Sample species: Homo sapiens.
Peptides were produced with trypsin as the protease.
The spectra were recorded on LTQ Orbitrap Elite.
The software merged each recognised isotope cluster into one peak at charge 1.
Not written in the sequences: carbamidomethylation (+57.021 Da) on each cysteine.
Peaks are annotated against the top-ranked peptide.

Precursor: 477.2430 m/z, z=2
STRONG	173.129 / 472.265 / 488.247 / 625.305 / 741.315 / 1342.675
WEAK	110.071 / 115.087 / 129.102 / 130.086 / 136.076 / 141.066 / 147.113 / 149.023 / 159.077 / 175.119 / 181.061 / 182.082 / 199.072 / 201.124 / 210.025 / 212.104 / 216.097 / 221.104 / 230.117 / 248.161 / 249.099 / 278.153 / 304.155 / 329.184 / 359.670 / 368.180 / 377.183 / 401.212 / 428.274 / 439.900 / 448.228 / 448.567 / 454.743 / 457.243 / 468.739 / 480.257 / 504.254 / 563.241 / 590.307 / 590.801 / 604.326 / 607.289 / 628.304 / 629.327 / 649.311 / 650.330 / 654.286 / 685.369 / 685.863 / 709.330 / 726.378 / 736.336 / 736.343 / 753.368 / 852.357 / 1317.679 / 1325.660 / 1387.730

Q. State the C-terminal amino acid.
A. R (arginine).

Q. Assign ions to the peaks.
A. y1 = 175.119, y3 = 401.212, y4 = 488.247, y5 = 625.305, y6 = 753.368, y6^2 = 377.183, b2 = 201.124, b3 = 329.184, b6 = 650.330, y5-18 = 607.289, y5-18^2 = 304.155, y6-17 = 736.336, y6-18^2 = 368.180, b4-18 = 448.228, a2 = 173.129, p-17^2 = 468.739, imm. H = 110.071

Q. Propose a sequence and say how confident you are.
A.
  SIQHSPER: 99%

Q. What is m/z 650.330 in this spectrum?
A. The signal at m/z 650.330 is annotated b6: the first 6 residues (SIQHSP), charge 1+.